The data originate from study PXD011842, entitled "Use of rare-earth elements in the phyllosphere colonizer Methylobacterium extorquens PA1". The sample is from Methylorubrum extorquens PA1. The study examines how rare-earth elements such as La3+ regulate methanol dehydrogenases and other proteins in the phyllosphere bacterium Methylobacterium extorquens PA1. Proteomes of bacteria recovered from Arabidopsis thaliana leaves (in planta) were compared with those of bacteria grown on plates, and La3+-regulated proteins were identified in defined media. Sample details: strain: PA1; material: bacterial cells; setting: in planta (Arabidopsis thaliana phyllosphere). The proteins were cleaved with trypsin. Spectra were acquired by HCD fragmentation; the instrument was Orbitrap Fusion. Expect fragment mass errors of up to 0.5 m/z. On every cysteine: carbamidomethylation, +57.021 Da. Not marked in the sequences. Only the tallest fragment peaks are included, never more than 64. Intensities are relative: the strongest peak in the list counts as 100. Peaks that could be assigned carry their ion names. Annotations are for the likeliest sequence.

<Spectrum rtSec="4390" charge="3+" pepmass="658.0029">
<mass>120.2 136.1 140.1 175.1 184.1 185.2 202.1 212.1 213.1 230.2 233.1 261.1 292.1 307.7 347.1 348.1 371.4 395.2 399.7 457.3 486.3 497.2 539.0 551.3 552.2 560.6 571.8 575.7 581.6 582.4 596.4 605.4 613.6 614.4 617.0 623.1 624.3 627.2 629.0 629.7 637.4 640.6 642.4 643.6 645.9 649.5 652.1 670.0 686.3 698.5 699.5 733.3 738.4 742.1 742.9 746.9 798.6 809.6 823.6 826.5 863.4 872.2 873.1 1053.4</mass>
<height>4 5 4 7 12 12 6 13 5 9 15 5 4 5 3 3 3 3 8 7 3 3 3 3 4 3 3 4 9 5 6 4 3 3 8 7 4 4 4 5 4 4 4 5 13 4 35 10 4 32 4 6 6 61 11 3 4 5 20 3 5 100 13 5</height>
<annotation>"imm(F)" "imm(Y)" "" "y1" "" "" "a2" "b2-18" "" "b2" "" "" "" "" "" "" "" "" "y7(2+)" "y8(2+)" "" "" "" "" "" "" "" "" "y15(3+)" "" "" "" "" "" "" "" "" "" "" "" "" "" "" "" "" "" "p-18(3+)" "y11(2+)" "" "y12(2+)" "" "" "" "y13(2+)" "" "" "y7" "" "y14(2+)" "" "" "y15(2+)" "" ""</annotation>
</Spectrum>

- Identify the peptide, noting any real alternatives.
  QTPYSGFYDDALLAVRR
Estimated confidence: secure, 99%
Competing matches: n/a

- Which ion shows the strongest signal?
  The ion y15(2+) accounts for m/z 872.2: the last 15 residues (PYSGFYDDALLAVRR), charge 2+.

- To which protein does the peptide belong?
  DUF3618 domain-containing protein (BK022_06145, A0A1S1PBI9), residues 45 to 61.

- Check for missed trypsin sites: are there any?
  1, located after R16.

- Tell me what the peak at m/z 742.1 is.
  The ion y13(2+) accounts for m/z 742.1: the last 13 residues (SGFYDDALLAVRR), charge 2+.